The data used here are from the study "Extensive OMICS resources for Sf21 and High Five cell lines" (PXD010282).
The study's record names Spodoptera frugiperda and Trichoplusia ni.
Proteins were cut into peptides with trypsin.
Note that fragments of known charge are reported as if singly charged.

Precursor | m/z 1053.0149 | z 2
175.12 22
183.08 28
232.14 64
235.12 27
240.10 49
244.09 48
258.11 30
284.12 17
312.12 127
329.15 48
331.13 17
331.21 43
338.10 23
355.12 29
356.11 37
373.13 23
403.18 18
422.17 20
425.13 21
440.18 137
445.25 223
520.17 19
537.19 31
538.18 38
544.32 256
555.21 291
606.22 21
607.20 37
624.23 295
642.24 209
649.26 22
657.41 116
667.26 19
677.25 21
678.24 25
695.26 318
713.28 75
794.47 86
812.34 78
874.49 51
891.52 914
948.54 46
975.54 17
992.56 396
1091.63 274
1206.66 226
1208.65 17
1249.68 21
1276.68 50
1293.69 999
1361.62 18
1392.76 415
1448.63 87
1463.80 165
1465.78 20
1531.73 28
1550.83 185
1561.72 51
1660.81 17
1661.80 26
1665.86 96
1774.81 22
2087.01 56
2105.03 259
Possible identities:
- (pyro)-QAEQDSAVSDVTPHIVNVGR [secure]
Theoretical neutral mass: 2104.0185 Da; Error: -1.5 ppm; Intensity explained: 92%; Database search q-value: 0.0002; Neutral mass: 2104.015 Da; Residues whose order the peaks leave open: Q1-A2
Explained peaks:
175.12 22 y1
183.08 28 b2
232.14 64 y2
235.12 27 int PH
240.10 49 int EQ-H2O
244.09 48 int QD
258.11 30 int EQ
284.12 17 a3
312.12 127 b3
329.15 48 int AEQ
331.13 17 int QDS
331.21 43 y3
338.10 23 none
355.12 29 none
356.11 37 none
373.13 23 none
403.18 18 int SDVT
422.17 20 b4-H2O
425.13 21 none
440.18 137 b4
445.25 223 y4
520.17 19 none
537.19 31 b5-H2O
538.18 38 b5-NH3
544.32 256 y5
555.21 291 b5
606.22 21 none
607.20 37 none
624.23 295 b6-H2O
642.24 209 b6
649.26 22 none
657.41 116 y6
667.26 19 none
677.25 21 none
678.24 25 none
695.26 318 b7-H2O
713.28 75 b7
794.47 86 y7
812.34 78 b8
874.49 51 y8-NH3
891.52 914 y8
948.54 46 none
975.54 17 y9-NH3
992.56 396 y9
1091.63 274 y10
1206.66 226 y11
1208.65 17 none
1249.68 21 none
1276.68 50 none
1293.69 999 y12
1361.62 18 none
1392.76 415 y13
1448.63 87 b14
1463.80 165 y14
1465.78 20 none
1531.73 28 none
1550.83 185 y15
1561.72 51 b15
1660.81 17 none
1661.80 26 none
1665.86 96 y16
1774.81 22 b17
2087.01 56 none
2105.03 259 precursor